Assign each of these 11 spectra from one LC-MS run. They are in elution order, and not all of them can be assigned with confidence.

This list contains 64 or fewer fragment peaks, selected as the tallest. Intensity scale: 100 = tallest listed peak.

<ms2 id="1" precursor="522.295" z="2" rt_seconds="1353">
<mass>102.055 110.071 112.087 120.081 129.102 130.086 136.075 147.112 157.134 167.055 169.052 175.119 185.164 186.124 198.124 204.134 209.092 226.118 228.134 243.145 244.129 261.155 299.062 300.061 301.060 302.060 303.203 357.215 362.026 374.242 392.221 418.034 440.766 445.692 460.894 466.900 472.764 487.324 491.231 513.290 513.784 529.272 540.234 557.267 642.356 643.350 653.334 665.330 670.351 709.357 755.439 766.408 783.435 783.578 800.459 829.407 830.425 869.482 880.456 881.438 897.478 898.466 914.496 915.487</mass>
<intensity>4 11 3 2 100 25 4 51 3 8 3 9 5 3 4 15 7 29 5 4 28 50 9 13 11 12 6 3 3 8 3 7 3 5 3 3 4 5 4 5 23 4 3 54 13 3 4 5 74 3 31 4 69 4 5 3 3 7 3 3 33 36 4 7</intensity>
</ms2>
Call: RAEAEILNK
Estimated confidence: 0.75
Marked peaks:
ion	m/z
immonium E	102.055
immonium R-NH3	112.087
y1-H2O	129.102
y1-NH3	130.086
y1	147.112
int LN	228.134
y2-H2O	243.145
y2-NH3	244.129
y2	261.155
y3-NH3	357.215
y3	374.242
b7++	392.221
y4	487.324
precursor-H2O++	513.290
precursor-NH3++	513.784
a5	529.272
b5	557.267
a6	642.356
b6	670.351
a7	755.439
b7-NH3	766.408
b7	783.435
a8	869.482
b8-NH3	880.456
b8	897.478

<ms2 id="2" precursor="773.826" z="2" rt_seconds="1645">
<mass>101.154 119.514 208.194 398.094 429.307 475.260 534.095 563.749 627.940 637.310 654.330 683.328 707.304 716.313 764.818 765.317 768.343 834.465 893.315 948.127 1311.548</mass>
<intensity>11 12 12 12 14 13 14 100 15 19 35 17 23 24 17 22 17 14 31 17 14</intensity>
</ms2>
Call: RRPEDMPEDASED
Estimated confidence: 0.80
Marked peaks:
ion	m/z
b9++	563.749
b5-NH3	637.310
b5	654.330
b12++	707.304
precursor-H2O++	764.818
precursor-NH3++	765.317
b6-NH3	768.343
y8	893.315

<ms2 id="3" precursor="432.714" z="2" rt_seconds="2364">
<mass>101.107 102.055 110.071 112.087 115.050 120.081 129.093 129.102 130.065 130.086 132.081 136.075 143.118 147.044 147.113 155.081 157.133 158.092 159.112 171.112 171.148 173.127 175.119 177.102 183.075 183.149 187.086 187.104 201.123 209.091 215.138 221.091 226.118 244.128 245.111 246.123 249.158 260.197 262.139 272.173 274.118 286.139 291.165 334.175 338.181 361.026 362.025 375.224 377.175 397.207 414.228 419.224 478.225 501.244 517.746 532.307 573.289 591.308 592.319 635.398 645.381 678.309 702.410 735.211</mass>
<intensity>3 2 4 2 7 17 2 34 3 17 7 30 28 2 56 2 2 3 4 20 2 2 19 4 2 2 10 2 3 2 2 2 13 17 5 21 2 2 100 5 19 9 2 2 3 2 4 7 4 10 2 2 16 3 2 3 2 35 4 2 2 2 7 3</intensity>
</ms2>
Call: SWITSDR
Estimated confidence: 0.65
Marked peaks:
ion	m/z
immonium R-NH3	112.087
y1-NH3	158.092
y1	175.119
a2	246.123
b2	274.118
y3	377.175
y4	478.225
y5	591.308
Another precursor seems to contribute: YGLLQSGK, 2+, precursor 433.24. Ions: y1 147.113, b2 221.091, y3 291.165, b3 334.175, y4 419.224, y5 532.307, y7 702.410

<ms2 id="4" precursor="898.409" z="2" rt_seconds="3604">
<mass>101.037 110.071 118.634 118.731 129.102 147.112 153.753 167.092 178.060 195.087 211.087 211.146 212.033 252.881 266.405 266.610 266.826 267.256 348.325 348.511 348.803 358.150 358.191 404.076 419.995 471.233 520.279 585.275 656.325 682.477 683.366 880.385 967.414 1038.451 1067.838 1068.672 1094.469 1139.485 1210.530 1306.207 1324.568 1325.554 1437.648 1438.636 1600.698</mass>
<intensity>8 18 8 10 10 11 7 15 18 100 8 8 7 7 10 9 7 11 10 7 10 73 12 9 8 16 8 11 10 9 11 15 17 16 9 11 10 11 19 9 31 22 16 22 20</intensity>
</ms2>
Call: none found

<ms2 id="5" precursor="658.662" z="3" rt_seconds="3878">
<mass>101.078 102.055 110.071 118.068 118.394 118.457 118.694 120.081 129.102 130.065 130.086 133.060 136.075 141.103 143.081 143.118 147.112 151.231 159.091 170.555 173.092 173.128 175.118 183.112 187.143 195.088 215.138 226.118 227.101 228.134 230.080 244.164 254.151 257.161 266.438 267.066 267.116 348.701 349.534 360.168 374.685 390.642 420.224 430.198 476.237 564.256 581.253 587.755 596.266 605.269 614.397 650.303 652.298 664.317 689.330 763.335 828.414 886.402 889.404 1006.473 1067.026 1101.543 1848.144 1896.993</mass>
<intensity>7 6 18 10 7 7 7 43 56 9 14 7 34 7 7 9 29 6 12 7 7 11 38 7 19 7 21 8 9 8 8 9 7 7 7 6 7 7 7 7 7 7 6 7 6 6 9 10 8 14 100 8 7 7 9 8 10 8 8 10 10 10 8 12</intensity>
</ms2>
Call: not identified

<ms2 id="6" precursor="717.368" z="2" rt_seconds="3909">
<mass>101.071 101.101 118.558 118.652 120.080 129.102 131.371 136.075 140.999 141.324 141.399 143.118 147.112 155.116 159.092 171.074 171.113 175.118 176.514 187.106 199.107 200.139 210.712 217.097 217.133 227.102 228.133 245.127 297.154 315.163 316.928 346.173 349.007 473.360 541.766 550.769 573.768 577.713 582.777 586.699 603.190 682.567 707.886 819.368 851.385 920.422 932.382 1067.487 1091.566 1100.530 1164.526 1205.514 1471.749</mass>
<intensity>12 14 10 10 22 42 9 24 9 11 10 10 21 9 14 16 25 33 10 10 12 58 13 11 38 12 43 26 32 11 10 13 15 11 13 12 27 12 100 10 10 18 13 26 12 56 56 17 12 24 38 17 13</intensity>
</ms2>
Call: no confident match

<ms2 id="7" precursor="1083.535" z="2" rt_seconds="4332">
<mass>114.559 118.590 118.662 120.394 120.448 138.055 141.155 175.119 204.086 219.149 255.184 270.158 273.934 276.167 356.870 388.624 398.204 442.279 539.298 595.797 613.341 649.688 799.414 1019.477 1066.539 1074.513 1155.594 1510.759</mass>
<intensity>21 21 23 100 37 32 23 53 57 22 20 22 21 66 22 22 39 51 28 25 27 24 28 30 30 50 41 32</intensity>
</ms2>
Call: KGPDEEGQAVEGGIWGNPGLR
Estimated confidence: 0.90
Explained intensity: 41%; From protein: Uncharacterized protein (AXG93_4284s1040, A0A176VRM3); Residues: 266-286
Marked peaks:
ion	m/z
y1	175.119
a3	255.184
b4	398.204
y4	442.279
y5-NH3	539.298
y6	613.341
y7	799.414
y20++	1019.477
precursor-H2O++	1074.513
y11	1155.594
y15	1510.759

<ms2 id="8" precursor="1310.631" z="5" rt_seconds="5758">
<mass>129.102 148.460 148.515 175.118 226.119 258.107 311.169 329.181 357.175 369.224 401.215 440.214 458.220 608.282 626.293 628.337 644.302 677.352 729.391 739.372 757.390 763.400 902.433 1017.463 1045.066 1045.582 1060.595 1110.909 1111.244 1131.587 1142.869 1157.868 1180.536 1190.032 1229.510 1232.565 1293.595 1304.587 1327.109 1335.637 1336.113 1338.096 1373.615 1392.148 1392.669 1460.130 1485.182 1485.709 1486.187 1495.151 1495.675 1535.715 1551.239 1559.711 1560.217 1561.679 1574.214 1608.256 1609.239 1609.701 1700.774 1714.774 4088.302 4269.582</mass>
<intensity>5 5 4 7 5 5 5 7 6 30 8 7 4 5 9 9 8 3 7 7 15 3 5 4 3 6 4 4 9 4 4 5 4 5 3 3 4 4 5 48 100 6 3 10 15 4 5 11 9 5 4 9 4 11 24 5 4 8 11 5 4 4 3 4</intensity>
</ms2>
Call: unidentified

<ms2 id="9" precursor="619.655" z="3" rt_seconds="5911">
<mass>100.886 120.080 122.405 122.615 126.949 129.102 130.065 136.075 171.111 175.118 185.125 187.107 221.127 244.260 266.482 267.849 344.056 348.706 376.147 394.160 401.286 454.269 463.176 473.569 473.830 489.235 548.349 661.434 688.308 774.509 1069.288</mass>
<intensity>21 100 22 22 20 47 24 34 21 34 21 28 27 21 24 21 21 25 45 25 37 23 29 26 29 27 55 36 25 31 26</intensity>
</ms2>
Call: no reliable match

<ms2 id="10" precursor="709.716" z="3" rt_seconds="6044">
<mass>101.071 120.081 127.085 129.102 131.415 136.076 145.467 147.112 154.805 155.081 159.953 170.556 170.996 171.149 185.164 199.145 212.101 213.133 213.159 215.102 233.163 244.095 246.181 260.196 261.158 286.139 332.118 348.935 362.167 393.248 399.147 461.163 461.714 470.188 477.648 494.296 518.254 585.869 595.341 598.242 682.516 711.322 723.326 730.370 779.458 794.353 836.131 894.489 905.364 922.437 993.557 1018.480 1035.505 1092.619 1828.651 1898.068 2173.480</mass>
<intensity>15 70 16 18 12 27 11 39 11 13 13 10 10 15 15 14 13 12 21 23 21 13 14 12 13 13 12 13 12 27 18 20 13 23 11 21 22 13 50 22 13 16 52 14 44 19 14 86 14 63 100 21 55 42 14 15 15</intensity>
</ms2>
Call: unassigned

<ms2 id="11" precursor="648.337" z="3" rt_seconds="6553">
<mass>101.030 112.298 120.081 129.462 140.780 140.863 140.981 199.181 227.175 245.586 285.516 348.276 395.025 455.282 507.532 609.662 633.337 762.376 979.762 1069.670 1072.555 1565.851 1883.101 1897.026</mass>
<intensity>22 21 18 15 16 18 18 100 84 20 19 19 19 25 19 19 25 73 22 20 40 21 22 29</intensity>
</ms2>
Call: unidentified

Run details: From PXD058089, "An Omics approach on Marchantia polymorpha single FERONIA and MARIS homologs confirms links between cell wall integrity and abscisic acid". Source species: Marchantia polymorpha. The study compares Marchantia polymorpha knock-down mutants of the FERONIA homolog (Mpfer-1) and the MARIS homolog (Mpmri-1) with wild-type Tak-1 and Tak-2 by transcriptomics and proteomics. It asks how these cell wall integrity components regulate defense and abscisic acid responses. Experimental condition: run type: fraction series; material: thallus with rhizoids; pooled conditions: Tak-1, Tak-2, Mpfer-1, Mpmri-1; extract: strong cation exchange fractionation; fraction: SCX fraction 8. The protein sample was treated with trypsin for digestion. The spectra come from Q Exactive Plus, and fragmentation was by HCD.